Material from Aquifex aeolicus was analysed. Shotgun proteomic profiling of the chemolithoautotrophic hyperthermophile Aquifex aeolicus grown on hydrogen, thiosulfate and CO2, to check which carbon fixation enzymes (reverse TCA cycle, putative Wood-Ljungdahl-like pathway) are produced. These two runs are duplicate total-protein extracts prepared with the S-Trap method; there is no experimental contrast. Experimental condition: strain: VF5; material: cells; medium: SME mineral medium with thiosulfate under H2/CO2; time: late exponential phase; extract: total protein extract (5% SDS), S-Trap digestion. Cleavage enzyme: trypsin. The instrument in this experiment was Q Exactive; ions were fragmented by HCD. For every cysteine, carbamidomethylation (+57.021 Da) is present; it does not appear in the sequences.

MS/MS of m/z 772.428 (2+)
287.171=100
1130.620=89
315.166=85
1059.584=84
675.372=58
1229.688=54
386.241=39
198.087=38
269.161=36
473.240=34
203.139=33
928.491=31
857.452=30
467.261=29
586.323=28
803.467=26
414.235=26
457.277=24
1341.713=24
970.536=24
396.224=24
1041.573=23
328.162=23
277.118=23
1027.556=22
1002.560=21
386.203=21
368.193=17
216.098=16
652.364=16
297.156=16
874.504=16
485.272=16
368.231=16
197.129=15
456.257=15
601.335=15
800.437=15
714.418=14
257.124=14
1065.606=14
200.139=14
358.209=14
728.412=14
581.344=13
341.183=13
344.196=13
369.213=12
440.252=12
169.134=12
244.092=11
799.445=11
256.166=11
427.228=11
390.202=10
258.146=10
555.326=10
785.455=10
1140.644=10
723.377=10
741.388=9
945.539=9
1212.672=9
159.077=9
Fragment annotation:
- y2 +LA, 203.139
- y6, 675.372
- y7 +K, 803.467
- y8 +A, 874.504
- y9 +A, 945.539
- y10 +G, 1002.560
- y11 +G, 1059.584
- y12 +A, 1130.620
- y13 +V, 1229.688
- b2 +GT, 159.077
- b3 +G, 216.098
- b4 +V, 315.166
- b5 +V, 414.235
- b6 +A, 485.272
- b10, 741.388
- b13 +KPV, 1065.606
- b14 +F, 1212.672
- b15 +E, 1341.713
- y7-H2O, 785.455
- y11-H2O, 1041.573
- b3-H2O, 198.087
- b4-H2O, 297.156
- b5-H2O, 396.224
- b6-H2O, 467.261
- b10-H2O, 723.377
- a4, 287.171
- a5, 386.241
- a6, 457.277
- PV-CO internal, 169.134
- PV internal, 197.129
- AK internal, 200.139
- GVV internal, 256.166
- AGGA internal, 257.124
- TGV internal, 258.146
- FE internal, 277.118
- PVF internal, 344.196
- AAKP internal, 368.231
- FEL internal, 390.202
- PVFE internal, 473.240
- PVFEL internal, 586.323
Candidate: GTGVVAGGAAKPVFELA
Est. probability: 99%
PTMs: none
Share of listed intensity explained: 73%
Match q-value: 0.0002
From protein: Small ribosomal subunit protein uS5 (rpsE, O67563)
Precursor neutral mass: 1542.841 Da